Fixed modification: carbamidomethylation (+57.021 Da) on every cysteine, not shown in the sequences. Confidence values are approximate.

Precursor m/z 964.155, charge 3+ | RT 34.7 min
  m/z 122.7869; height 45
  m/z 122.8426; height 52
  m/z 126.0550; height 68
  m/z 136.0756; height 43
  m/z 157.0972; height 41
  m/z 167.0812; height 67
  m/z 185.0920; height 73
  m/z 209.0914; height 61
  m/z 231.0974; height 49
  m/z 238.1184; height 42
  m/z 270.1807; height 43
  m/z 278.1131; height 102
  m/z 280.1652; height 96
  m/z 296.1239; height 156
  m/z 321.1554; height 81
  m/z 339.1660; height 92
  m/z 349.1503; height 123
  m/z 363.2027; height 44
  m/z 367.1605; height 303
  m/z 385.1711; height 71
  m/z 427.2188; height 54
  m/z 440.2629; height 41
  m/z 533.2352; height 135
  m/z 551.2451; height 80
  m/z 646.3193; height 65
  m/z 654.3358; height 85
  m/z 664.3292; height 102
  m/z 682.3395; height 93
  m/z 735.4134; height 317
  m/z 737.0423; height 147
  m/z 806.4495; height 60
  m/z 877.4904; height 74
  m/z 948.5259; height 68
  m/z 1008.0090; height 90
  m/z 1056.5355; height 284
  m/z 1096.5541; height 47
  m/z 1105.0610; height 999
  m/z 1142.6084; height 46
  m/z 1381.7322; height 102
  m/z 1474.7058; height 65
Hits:
#1 EPSAPSIPPPAYQSSPAAGHAAAPPTPAPR, probability 90%
Share of listed intensity explained: 71%; Bond coverage: 11 of 29; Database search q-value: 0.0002; Species: Mus musculus; Measured neutral mass: 2889.443 Da
Peak labels:
  m/z 122.7869; height 45; annotation ?
  m/z 122.8426; height 52; annotation ?
  m/z 126.0550; height 68; annotation ?
  m/z 136.0756; height 43; annotation imm(Y)
  m/z 157.0972; height 41; annotation int PS-CO
  m/z 167.0812; height 67; annotation int PS-H2O
  m/z 185.0920; height 73; annotation int PS
  m/z 209.0914; height 61; annotation b(2)-H2O
  m/z 231.0974; height 49; annotation ?
  m/z 238.1184; height 42; annotation ?
  m/z 270.1807; height 43; annotation ?
  m/z 278.1131; height 102; annotation ?
  m/z 280.1652; height 96; annotation ?
  m/z 296.1239; height 156; annotation b(3)-H2O
  m/z 321.1554; height 81; annotation ?
  m/z 339.1660; height 92; annotation ?
  m/z 349.1503; height 123; annotation ?
  m/z 363.2027; height 44; annotation int PPPA
  m/z 367.1605; height 303; annotation b(4)-H2O
  m/z 385.1711; height 71; annotation b(4)
  m/z 427.2188; height 54; annotation ?
  m/z 440.2629; height 41; annotation y(4)
  m/z 533.2352; height 135; annotation ?
  m/z 551.2451; height 80; annotation b(6)-H2O
  m/z 646.3193; height 65; annotation ?
  m/z 654.3358; height 85; annotation ?
  m/z 664.3292; height 102; annotation b(7)-H2O
  m/z 682.3395; height 93; annotation b(7)
  m/z 735.4134; height 317; annotation y(7)
  m/z 737.0423; height 147; annotation ?
  m/z 806.4495; height 60; annotation y(8)
  m/z 877.4904; height 74; annotation y(9)
  m/z 948.5259; height 68; annotation y(10)
  m/z 1008.0090; height 90; annotation y(21)^2
  m/z 1056.5355; height 284; annotation y(22)^2
  m/z 1096.5541; height 47; annotation y(23)-NH3^2
  m/z 1105.0610; height 999; annotation y(23)^2
  m/z 1142.6084; height 46; annotation y(12)
  m/z 1381.7322; height 102; annotation y(15)
  m/z 1474.7058; height 65; annotation ?

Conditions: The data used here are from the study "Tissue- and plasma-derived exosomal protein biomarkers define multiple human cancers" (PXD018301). The study covers Homo sapiens and Mus musculus. Sample conditions: strain: 4T1 (breast cancer cell line); material: exosomes from cell culture supernatant; extract: sequential ultracentrifugation, tryptic digest. Peptides were generated by digestion with trypsin. Fragmentation mode: HCD.